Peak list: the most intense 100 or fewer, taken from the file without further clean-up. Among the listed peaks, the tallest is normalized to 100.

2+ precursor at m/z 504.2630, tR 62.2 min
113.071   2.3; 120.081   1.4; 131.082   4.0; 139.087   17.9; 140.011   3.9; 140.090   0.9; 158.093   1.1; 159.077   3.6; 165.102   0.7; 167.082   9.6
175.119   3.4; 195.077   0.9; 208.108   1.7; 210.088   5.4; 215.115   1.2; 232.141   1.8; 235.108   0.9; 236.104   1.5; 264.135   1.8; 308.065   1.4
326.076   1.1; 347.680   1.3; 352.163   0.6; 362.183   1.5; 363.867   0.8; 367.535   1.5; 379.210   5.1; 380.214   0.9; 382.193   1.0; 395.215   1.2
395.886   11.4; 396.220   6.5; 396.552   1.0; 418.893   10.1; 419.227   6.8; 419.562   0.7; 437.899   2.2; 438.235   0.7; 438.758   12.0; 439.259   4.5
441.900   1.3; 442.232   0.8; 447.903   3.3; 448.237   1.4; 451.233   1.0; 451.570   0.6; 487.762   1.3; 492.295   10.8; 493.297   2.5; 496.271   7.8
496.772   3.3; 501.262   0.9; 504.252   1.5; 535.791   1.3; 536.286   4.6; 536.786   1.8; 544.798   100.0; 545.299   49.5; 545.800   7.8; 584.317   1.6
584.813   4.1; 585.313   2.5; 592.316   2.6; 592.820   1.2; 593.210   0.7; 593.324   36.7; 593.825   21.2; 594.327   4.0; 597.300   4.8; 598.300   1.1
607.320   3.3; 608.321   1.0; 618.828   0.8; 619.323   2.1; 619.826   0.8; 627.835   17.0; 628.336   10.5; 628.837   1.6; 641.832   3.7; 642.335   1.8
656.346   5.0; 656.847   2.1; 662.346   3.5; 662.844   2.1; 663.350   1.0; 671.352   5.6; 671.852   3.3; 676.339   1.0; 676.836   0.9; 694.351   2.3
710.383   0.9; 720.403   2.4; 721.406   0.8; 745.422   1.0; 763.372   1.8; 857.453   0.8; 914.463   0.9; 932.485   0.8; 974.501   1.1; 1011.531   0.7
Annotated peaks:
175.119 y1 +R
232.141 y2 +G
379.210 y3 +F
492.295 y4 +L
158.093 y1-NH3
215.115 y2-NH3
362.183 y3-NH3
120.081 immonium F
380.214 y3 M+1
493.297 y4 M+1
Best hit: MPGMVLFGR, probable, 90%
Chemical formula: C45H74N12O10S2; Precursor error: +2.2 ppm; Bonds covered: 4 of 8; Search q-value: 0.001; Neutral mass: 1006.511 Da

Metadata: Derived from Mus musculus. Recorded for this sample: strain: C57; material: sensorimotor cortex homogenate; treatment: monomeric alpha-synuclein (control); time: 3 months post-injection; extract: phosphopeptide enrichment (PolyMAC). Digestion enzyme: trypsin. Mass spectrometer Orbitrap Fusion Lumos, fragmentation HCD.